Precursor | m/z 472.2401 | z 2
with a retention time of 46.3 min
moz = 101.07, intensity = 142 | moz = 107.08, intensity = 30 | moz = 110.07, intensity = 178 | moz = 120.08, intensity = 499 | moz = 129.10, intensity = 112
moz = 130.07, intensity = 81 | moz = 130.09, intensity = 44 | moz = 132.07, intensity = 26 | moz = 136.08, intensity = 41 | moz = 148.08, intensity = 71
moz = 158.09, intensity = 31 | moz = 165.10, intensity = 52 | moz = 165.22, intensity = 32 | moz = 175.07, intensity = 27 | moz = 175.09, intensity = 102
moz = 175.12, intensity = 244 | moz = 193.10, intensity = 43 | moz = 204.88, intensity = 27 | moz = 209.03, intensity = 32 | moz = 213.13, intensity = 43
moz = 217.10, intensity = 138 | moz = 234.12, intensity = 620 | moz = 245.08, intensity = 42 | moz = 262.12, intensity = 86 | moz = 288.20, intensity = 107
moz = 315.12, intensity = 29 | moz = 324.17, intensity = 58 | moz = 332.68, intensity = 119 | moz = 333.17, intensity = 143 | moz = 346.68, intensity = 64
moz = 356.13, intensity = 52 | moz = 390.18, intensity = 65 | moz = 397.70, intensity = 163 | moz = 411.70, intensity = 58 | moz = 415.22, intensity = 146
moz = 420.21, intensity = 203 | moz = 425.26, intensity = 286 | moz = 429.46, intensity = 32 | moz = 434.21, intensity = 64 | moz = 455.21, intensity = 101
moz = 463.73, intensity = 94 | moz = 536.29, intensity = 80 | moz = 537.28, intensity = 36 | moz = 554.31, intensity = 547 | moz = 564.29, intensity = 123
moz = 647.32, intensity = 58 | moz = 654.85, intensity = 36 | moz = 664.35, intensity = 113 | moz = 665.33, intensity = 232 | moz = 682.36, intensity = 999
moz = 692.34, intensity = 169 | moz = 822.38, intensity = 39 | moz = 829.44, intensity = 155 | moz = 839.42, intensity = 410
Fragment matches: 101.07 [Imm-Q], 110.07 [Imm-H], 120.08 [Imm-F], 158.09 [y1-NH3], 175.12 [y1], 234.12 [a2], 262.12 [b2], 288.20 [y2], 332.68 [y5-H2O^2], 333.17 [y5-NH3^2], 390.18 [b3], 415.22 [y6^2], 425.26 [y3], 463.73 [parent-NH3^2], 536.29 [y4-H2O], 537.28 [y4-NH3], 554.31 [y4], 664.35 [y5-H2O], 665.33 [y5-NH3], 682.36 [y5], 829.44 [y6]
Interpretation: NFQEHLR
Confidence in the match: very high
Other candidates: none
PTMs: none; Molecular formula: C41H62N14O12; Explained intensity: 65%; Bonds covered: 6 of 6; Protein: Mitochondrial aspartate-glutamate transporter AGC1 (AGC1, Q12482); Taxon: Saccharomyces cerevisiae; Neutral mass: 942.466 Da

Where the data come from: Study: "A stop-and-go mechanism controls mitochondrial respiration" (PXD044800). This sample is of Saccharomyces cerevisiae origin. Sample details: material: mitochondria. Peptides were generated by digestion with trypsin. Which instrument? Orbitrap Exploris 480.